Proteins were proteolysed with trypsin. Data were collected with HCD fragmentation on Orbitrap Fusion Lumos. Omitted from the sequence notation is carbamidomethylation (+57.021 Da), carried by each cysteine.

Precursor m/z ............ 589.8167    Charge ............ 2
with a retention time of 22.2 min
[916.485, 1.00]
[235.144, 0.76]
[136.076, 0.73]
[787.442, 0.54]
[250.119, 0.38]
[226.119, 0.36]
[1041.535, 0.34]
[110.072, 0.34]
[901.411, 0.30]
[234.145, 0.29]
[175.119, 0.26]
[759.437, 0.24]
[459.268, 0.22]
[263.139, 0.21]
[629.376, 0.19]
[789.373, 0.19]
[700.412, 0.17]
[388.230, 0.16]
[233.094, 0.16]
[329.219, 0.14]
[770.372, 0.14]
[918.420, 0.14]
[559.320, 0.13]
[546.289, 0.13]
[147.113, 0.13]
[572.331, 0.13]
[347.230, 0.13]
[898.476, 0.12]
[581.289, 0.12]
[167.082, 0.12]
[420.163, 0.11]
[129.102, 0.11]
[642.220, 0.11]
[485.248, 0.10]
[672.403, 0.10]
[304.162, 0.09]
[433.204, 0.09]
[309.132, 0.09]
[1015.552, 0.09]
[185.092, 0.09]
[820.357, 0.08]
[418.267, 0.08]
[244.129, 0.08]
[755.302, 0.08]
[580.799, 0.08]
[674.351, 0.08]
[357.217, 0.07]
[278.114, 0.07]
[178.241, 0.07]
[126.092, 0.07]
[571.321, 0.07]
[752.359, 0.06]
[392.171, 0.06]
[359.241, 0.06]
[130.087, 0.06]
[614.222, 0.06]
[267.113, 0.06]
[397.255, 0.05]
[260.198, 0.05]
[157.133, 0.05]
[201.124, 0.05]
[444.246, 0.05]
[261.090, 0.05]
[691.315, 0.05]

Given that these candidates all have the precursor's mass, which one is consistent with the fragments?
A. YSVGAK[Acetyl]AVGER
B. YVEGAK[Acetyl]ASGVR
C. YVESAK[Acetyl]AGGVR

C, i.e. YVESAK[Acetyl]AGGVR.

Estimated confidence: 90%
Fragment assignments: imm K(ac)-NH3 126.092, imm Y 136.076, y1 175.119, a2 235.144, b2 263.139, y4 388.230, y5 459.268, y6 629.376, y7 700.412, y8 787.442, y9-H2O 898.476, y9 916.485, y10 1015.552